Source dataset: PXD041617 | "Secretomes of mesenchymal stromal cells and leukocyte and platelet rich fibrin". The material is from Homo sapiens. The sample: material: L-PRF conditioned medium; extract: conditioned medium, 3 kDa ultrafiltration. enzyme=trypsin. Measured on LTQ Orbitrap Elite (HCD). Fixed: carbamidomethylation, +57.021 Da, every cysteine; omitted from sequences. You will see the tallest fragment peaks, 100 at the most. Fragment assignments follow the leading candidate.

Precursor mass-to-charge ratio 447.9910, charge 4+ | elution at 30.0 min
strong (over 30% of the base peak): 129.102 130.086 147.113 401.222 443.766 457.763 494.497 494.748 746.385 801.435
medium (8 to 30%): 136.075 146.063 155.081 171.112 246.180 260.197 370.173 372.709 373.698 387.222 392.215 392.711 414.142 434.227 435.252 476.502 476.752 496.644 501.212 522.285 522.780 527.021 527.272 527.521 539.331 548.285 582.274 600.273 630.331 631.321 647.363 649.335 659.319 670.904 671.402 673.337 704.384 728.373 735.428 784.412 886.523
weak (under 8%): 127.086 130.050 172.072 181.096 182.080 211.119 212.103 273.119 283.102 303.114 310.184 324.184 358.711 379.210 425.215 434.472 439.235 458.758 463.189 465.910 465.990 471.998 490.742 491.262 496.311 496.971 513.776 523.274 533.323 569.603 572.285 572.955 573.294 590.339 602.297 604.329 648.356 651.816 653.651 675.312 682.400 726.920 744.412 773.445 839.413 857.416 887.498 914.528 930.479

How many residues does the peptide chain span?
The peptide has 17 residues.

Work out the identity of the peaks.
{"y1 +K": 147.113, "y2 +V": 246.180, "y4 +NM": 491.262, "y5 +G": 548.285, "y6 +T": 649.335, "y7 +P": 746.385, "y7²⁺": 373.698, "y10²⁺ +GIE": 523.274, "b5": 590.339, "b6 +G": 647.363, "b6²⁺": 324.184, "b7 +P": 744.412, "b7²⁺": 372.709, "b8 +G": 801.435, "b8²⁺": 401.222, "b9 +I": 914.528, "b9²⁺": 457.763, "b10²⁺ +E": 522.285, "y1-H2O": 129.102, "y1-NH3": 130.086, "y6-H2O": 631.321, "y7-H2O": 728.373, "y8-H2O": 857.416, "b6-NH3": 630.331, "b8-NH3": 784.412, "b8-H2O²⁺": 392.215, "b8-NH3²⁺": 392.711, "b10-NH3²⁺": 513.776, "a8": 773.445, "a9": 886.523, "int(GP-CO)": 127.086, "int(GP)": 155.081, "int(GI)": 171.112, "int(GN)": 172.072, "int(GPG)": 212.103, "int(TGN)": 273.119, "int(GNM)": 303.114, "int(PTGN)": 370.173, "int(PTGNM)": 501.212, "immonium Y": 136.075}

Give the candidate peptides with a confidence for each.
KARAYGPGIEPTGNMVK
Match probability: 99%
Runners-up: -